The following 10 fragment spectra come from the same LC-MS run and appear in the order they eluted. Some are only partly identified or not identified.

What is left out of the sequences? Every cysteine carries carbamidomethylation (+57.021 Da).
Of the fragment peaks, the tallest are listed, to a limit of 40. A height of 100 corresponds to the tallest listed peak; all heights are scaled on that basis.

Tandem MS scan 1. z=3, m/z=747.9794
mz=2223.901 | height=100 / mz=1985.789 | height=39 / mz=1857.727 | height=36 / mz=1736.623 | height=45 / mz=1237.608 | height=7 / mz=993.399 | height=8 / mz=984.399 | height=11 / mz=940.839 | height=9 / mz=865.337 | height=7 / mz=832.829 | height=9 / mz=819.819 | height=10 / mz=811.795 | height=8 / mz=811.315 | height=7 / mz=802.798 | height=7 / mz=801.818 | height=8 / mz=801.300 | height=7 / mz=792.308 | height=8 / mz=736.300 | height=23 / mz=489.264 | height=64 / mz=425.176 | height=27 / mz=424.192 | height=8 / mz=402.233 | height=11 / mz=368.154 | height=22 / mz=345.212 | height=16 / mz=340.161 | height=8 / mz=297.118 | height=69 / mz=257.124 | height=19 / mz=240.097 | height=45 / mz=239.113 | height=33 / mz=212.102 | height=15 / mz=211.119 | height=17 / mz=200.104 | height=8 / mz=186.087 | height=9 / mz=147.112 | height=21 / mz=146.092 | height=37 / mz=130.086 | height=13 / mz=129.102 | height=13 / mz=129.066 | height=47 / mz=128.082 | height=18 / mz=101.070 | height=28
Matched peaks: 101.07 (a1); 129.07 (int. GA); 129.10 (y1-18); 130.09 (y1-17); 147.11 (y1); 186.09 (int. QG); 200.10 (int. AGA); 239.11 (b2-18); 240.10 (b2-17); 257.12 (b2); 297.12 (b3-17); 345.21 (y3); 368.15 (b4-17); 402.23 (y4); 424.19 (b5-18); 425.18 (b5-17); 489.26 (y5); 792.31 (y19-18^2); 865.34 (y21^2); 984.40 (y25-18^2); 993.40 (y25^2); 1736.62 (b22-17); 1857.73 (y23); 1985.79 (y25)
Proposed peptide: QQGAGAGAAGSAGSGATGGADDSGPTK with a calcium ion in place of two protons (+37.947 Da) (unlocalised)
How sure: tentative, 40%

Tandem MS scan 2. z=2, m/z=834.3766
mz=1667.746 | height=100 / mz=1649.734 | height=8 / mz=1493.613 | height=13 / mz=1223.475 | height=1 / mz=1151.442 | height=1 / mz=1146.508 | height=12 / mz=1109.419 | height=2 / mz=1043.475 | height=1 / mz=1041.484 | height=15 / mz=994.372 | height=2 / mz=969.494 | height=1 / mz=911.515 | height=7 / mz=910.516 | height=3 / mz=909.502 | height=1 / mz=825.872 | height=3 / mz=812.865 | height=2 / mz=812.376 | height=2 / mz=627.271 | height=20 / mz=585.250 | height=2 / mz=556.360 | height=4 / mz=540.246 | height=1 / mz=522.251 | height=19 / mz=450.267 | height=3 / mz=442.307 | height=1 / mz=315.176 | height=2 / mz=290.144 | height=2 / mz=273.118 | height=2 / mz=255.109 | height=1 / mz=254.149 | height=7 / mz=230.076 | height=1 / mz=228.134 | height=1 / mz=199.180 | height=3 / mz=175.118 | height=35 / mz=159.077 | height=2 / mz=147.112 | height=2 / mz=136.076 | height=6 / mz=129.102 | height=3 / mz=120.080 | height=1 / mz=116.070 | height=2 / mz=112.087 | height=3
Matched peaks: 112.09 (imm R-17); 120.08 (imm F); 136.08 (imm Y); 159.08 (b2); 175.12 (y1); 254.15 (b3-18); 273.12 (y2-17); 290.14 (y2); 522.25 (b5); 540.25 (y4); 627.27 (y5); 825.87 (prec-17^2); 1041.48 (b10); 1146.51 (y10); 1667.75 (prec)
Proposed peptide: GTLLDGTVFDSSYDR plus a sodium ion in place of a proton (+21.982 Da), site not determined
How sure: tentative, 40%

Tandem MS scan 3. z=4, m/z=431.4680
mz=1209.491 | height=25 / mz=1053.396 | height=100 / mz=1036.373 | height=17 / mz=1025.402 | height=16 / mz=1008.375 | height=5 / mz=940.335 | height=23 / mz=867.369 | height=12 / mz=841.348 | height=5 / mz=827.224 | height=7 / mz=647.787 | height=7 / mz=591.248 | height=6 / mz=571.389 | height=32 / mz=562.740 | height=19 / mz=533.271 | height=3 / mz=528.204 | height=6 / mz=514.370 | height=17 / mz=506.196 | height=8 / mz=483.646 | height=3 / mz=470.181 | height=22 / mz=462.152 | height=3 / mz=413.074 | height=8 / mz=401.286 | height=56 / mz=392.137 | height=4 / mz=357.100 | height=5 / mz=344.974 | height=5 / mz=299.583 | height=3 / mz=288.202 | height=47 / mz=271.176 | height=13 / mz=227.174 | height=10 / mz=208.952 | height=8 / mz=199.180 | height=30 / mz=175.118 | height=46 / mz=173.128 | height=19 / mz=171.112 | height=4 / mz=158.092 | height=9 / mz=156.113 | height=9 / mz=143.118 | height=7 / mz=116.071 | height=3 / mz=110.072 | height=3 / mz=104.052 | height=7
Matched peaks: 104.05 (imm M); 143.12 (int. GL-28); 158.09 (y1-17); 171.11 (int. GL); 175.12 (y1); 199.18 (a2); 227.17 (b2); 271.18 (y2-17); 288.20 (y2); 401.29 (y3); 514.37 (y4); 533.27 (y10^2); 571.39 (y5); 1025.40 (a10); 1036.37 (b10-17); 1053.40 (b10); 1209.49 (b12)
Proposed peptide: LLDQGMAGDNVGLLLR with a calcium ion in place of two protons (+37.947 Da); the site is not settled
How sure: fairly confident, 90%

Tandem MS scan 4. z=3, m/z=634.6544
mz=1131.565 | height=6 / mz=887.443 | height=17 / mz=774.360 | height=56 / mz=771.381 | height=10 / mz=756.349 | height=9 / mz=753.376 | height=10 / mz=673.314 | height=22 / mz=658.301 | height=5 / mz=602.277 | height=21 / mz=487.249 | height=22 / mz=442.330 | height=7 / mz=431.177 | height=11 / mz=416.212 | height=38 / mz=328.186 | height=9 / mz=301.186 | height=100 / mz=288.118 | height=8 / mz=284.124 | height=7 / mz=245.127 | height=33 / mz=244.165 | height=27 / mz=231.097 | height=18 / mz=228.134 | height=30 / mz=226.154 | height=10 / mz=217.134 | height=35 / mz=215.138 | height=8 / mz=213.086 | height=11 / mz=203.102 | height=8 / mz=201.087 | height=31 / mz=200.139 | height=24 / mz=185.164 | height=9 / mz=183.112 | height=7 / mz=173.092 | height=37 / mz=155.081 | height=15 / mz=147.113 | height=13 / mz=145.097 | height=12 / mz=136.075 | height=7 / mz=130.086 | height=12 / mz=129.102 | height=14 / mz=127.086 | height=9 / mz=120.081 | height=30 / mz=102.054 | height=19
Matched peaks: 102.05 (imm E); 120.08 (imm F); 127.09 (int. GP-28); 129.10 (y1-18); 130.09 (y1-17); 147.11 (y1); 155.08 (int. GP); 173.09 (a2); 200.14 (int. IN-28); 201.09 (b2); 203.10 (int. ET-28); 213.09 (int. ET-18); 215.14 (int. IT); 217.13 (int. PF-28); 226.15 (y2-18); 228.13 (int. IN); 231.10 (int. ET); 244.17 (y2); 245.13 (int. PF); 284.12 (b3-18); 288.12 (int. TAD); 301.19 (y3); 416.21 (y4); 431.18 (b4); 487.25 (y5); 602.28 (y6); 658.30 (b6); 673.31 (y7); 753.38 (b7-18); 756.35 (y8-18); 771.38 (b7); 774.36 (y8); 887.44 (y9); 1131.57 (y11)
Proposed peptide: AETEINLPFITADAN[+0.9840]GPK
How sure: confident, 99%
Mods: deamidation on N15
Chemical formula: C84H132N20O30

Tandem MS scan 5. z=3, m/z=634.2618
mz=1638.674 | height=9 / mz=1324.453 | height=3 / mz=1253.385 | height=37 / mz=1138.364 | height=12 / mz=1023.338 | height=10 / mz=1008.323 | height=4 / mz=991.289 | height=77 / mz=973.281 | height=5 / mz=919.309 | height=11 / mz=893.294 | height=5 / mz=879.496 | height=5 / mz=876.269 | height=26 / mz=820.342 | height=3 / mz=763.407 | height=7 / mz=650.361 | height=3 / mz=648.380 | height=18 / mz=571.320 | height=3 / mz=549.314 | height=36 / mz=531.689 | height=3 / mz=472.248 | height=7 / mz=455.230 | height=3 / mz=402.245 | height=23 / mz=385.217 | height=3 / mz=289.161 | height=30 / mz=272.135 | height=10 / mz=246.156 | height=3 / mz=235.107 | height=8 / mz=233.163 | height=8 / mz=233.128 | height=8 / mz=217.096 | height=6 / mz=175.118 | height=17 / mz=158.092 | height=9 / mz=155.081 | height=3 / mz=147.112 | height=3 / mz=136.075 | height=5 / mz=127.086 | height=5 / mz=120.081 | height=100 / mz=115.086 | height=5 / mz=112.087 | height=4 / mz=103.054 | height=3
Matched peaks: 112.09 (imm R-17); 120.08 (imm F); 136.08 (imm Y); 158.09 (y1-17); 175.12 (y1); 235.11 (a2); 272.14 (y3-17); 289.16 (y3); 385.22 (y4-17); 402.25 (y4); 549.31 (y5); 648.38 (y6); 763.41 (y7); 1023.34 (b8); 1138.36 (b9); 1253.39 (b10); 1638.67 (y14)
Proposed peptide: FDPYEGFEDDVFIGGR and a calcium ion in place of two protons (+37.947 Da), position not fixed by the fragments
How sure: fairly confident, 90%

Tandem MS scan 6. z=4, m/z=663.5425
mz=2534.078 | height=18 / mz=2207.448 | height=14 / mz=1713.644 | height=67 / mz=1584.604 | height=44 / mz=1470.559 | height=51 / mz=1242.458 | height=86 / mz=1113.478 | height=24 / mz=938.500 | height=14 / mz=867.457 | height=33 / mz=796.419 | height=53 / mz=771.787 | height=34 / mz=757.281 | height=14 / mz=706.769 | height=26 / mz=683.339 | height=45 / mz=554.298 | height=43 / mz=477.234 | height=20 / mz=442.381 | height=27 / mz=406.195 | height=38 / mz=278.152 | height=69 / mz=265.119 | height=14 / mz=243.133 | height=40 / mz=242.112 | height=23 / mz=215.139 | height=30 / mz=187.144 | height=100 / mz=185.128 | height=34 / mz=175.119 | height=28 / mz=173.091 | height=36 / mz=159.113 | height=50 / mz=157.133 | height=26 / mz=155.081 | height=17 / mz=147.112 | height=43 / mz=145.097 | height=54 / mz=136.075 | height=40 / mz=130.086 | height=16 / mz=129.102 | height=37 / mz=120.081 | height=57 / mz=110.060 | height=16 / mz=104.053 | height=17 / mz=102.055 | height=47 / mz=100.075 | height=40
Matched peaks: 102.06 (imm E); 104.05 (imm M); 120.08 (imm F); 129.10 (y1-18); 130.09 (y1-17); 136.08 (imm Y); 145.10 (a2); 147.11 (y1); 155.08 (b2-18); 157.13 (int. AL-28); 173.09 (b2); 185.13 (int. AL); 215.14 (int. LE-28); 242.11 (b3-18); 243.13 (int. LE); 278.15 (y2); 406.20 (int. LEY); 477.23 (int. ALEY); 554.30 (y4); 683.34 (y5); 796.42 (y6); 867.46 (y7); 938.50 (y8); 1242.46 (b13); 1470.56 (b15); 1584.60 (b16); 1713.64 (b17)
Proposed peptide: ATSVGDEGGFAPDIDNEAALEYIMK plus a calcium ion in place of two protons (+37.947 Da), site not determined
How sure: tentative, 40%

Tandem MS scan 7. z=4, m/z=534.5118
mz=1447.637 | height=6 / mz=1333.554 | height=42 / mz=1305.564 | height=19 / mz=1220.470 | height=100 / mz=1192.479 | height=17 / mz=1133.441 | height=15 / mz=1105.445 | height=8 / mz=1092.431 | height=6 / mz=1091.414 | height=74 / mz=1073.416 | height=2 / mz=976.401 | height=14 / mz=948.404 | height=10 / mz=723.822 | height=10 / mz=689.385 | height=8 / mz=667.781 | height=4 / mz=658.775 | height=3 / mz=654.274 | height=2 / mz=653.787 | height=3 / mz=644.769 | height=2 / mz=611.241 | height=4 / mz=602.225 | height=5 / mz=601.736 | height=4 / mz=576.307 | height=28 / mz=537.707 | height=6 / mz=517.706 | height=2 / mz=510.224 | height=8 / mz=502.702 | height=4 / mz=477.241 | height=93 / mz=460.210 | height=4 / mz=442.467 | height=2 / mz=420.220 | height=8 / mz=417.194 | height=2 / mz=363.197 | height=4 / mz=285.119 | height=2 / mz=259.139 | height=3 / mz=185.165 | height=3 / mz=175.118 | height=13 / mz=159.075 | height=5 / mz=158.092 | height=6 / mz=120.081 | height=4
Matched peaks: 158.09 (y1-17); 159.08 (a2); 175.12 (y1); 259.14 (y2-17); 363.20 (y3); 420.22 (y4); 460.21 (y5-17); 477.24 (y5); 576.31 (y6); 689.39 (y7); 948.40 (a9); 976.40 (b9); 1073.42 (b10-18); 1192.48 (a11); 1220.47 (b11); 1305.56 (a12); 1333.55 (b12)
Proposed peptide: DAGLEPNQIDEILLVGGSTR with a calcium ion in place of two protons (+37.947 Da); the site is not settled
How sure: fairly confident, 90%

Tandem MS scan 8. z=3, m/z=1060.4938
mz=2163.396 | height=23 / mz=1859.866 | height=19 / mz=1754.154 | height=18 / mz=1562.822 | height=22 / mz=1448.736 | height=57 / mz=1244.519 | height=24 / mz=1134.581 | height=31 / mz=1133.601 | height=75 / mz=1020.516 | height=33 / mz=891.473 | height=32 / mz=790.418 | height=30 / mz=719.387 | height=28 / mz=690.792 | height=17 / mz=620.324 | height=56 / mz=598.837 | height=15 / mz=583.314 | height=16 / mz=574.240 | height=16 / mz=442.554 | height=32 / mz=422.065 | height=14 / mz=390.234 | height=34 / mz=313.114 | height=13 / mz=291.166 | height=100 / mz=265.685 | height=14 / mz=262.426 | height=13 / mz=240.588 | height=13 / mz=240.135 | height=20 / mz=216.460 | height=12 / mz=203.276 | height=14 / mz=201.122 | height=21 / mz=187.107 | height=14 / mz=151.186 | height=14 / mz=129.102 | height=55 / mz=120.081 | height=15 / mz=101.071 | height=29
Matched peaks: 101.07 (imm Q); 129.10 (y1-18); 187.11 (y2-17); 201.12 (int. SI); 291.17 (y3); 313.11 (b3-18); 390.23 (y4); 574.24 (b5); 620.32 (y6); 719.39 (y7); 790.42 (y8); 891.47 (y9); 1020.52 (y10); 1133.60 (y11); 1448.74 (y14)
Proposed peptide: DSQKN[+0.9840]GGGGGGGGGGAGGNSSISDILETAVTEVSGK selected as M+1
How sure: fairly confident, 85%
Mods: deamidation on N5
Chemical formula: C126H208N40O56

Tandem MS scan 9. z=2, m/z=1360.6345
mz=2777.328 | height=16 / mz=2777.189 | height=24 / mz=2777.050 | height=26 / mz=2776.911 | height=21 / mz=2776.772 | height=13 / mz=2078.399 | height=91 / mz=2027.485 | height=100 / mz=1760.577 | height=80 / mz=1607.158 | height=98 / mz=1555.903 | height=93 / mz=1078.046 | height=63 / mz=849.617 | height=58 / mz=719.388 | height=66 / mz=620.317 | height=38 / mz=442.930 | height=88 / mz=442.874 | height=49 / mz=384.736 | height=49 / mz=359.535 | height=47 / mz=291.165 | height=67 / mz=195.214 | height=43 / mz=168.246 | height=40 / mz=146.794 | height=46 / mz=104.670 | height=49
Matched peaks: 291.17 (y3); 620.32 (y6); 719.39 (y7)
Proposed peptide: N[+0.9840]GGGGGGGGGGAGGNSSISDILETAVTEVSGK
How sure: tentative, 40%
Next best: NGGGGGGGGGGAGGN[+0.9840]SSISDILETAVTEVSGK - doubtful, 15%

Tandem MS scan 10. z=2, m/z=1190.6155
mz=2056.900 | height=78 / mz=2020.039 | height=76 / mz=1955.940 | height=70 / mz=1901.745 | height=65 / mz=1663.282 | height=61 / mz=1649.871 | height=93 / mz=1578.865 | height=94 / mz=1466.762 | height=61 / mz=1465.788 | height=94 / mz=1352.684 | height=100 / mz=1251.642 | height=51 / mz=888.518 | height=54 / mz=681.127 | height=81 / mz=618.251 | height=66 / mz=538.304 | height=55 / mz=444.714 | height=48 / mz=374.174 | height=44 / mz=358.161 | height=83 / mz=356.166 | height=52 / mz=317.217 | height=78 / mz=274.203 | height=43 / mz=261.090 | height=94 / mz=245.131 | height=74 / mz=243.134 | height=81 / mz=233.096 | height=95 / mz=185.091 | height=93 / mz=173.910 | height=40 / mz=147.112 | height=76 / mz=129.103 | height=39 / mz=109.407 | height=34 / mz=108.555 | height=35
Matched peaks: 129.10 (y1-18); 147.11 (y1); 233.10 (a2); 243.13 (int. LE); 245.13 (int. ML); 261.09 (b2); 317.22 (y3); 356.17 (b3-18); 358.16 (int. LED); 374.17 (b3); 618.25 (b5); 1251.64 (y12); 1352.68 (y13); 1465.79 (y14); 1578.87 (y15)
Proposed peptide: EMLEDIAILTGGQVISEELGLK, carrying a sodium ion in place of a proton (+21.982 Da) at an undetermined site
How sure: tentative, 40%

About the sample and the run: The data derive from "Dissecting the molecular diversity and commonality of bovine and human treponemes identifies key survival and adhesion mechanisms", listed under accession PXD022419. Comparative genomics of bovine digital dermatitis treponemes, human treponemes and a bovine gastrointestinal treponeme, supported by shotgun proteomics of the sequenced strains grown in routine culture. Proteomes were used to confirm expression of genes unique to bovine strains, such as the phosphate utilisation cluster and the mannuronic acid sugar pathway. The sample: material: cell pellet. Digestion was done with trypsin. MS instrument: Q Exactive.